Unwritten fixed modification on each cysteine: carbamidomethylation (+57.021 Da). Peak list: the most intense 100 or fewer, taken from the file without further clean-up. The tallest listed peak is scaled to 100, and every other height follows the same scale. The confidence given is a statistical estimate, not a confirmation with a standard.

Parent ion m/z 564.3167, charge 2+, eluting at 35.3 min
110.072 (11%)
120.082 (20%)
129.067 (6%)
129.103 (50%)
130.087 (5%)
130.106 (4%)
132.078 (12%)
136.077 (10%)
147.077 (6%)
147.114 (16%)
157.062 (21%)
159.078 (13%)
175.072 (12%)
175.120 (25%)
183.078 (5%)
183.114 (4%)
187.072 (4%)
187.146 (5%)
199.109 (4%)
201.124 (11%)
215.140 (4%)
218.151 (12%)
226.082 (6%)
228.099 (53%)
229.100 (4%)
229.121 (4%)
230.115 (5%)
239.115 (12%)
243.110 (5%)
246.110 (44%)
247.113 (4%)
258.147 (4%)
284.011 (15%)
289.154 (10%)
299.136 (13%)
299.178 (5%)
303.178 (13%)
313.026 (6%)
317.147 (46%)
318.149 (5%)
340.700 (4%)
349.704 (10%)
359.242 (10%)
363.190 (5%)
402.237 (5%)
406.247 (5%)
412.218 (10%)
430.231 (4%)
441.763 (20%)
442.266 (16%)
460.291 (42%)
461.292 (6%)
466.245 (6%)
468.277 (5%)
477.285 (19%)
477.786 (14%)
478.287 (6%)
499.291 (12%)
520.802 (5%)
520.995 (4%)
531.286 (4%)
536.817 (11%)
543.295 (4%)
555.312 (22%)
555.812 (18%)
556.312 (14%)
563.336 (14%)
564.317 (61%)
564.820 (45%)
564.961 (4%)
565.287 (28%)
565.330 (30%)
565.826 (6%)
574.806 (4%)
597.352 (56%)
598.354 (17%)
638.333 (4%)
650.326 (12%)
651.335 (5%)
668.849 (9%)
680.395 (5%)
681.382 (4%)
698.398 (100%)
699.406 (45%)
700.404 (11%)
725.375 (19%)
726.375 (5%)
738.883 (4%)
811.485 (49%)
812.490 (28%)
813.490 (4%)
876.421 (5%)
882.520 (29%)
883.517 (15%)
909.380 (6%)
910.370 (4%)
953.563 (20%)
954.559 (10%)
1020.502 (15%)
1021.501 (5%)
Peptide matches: {"SSAALTHTLAR": "secure"}
Mods: none
Formula: C47H82N16O16
Monoisotopic mass: 1126.6095 Da
Bond coverage: 9 of 10
Source protein: Protein Wnt-9b (WNT9B, O14905)
Position in protein: 123-133
Species: Homo sapiens
Observed mass: 1126.619 Da
Residues the ladder does not order: L9-A10
Labelled peaks: 175.120 [y1] | 359.242 [y3] | 460.291 [y4] | 597.352 [y5] | 299.178 [y5(2+)] | 698.398 [y6] | 349.704 [y6(2+)] | 811.485 [y7] | 406.247 [y7(2+)] | 882.520 [y8] | 441.763 [y8(2+)] | 953.563 [y9] | 477.285 [y9(2+)] | 520.802 [y10(2+)] | 175.072 [b2] | 246.110 [b3] | 317.147 [b4] | 430.231 [b5] | 531.286 [b6] | 680.395 [y6-18] | 340.700 [y6-18(2+)] | 468.277 [y9-18(2+)] | 157.062 [b2-18] | 228.099 [b3-18] | 299.136 [b4-18] | 412.218 [b5-18] | 650.326 [b7-18] | 147.077 [a2] | 289.154 [a4] | 402.237 [a5] | 555.312 [precursor-18(2+)] | 564.317 [precursor(2+)] | 159.078 [int SA] | 187.146 [int LT-28] | 215.140 [int LT] | 230.115 [int SAA] | 239.115 [int TH] | 110.072 [imm H] | 229.100 [b3-18 13C] | 247.113 [b3 13C] | 318.149 [b4 13C] | 442.266 [y8(2+) 13C] | 461.292 [y4 13C] | 477.786 [y9(2+) 13C] | 478.287 [y9(2+) 13C2] | 555.812 [precursor-18(2+) 13C] | 556.312 [precursor-18(2+) 13C2] | 564.820 [precursor(2+) 13C] | 598.354 [y5 13C] | 651.335 [b7-18 13C] | 699.406 [y6 13C] | 700.404 [y6 13C2] | 812.490 [y7 13C] | 813.490 [y7 13C2] | 883.517 [y8 13C] | 954.559 [y9 13C]

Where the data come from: The sample was prepared from Homo sapiens. Fragmentation: HCD.